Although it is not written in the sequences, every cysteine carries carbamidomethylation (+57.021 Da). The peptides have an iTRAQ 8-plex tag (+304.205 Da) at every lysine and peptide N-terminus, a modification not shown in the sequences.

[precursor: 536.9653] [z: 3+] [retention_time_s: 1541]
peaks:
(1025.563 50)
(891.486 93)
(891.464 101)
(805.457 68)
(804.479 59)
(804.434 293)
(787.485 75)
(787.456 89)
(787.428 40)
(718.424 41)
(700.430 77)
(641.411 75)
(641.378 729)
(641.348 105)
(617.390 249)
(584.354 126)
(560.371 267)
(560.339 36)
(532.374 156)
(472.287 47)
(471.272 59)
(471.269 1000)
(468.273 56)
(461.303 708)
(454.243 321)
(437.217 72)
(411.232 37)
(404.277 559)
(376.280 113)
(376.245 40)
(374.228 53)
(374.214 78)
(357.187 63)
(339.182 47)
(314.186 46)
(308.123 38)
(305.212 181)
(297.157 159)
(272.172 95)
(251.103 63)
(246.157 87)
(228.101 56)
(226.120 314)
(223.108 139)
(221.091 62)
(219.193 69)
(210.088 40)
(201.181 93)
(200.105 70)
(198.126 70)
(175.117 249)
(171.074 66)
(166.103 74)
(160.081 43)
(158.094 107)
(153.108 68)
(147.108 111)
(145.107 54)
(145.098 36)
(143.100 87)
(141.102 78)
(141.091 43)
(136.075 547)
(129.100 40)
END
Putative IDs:
#1 VGVGTSYGLPQAR (0.90)
Modifications: only the fixed ones | Error: -12.3 ppm
Fragment ions: 471.269 is y4, 641.378 is y6, 461.303 is b2, 404.277 is b1, 136.075 is immonium Y, 454.243 is y4-NH3, 226.120 is internal-PQ, 804.434 is y7, 560.371 is b3, 617.390 is b4, 175.117 is y1, 305.212 is tag ion, 297.157 is internal-PQA, 532.374 is a3, 223.108 is internal-SY-CO, 584.354 is y5, 376.280 is a1, 158.094 is y1-NH3, 891.464 is y8, 787.456 is b6-H2O, 246.157 is y2, 374.214 is y3, 700.430 is b5-H2O, 198.126 is internal-PQ-CO, 805.457 is b6, 357.187 is y3-NH3, 251.103 is internal-SY, 221.091 is internal-YG, 1025.563 is b8, 308.123 is internal-SYG

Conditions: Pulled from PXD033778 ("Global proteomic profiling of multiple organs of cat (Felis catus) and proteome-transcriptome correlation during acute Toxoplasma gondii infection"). Sample organism: Felis catus. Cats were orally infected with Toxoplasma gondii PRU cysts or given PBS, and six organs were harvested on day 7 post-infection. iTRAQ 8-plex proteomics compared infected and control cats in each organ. The sample: time: 7 days post-infection. Proteins were cut into peptides with trypsin. Instrument | TripleTOF 5600.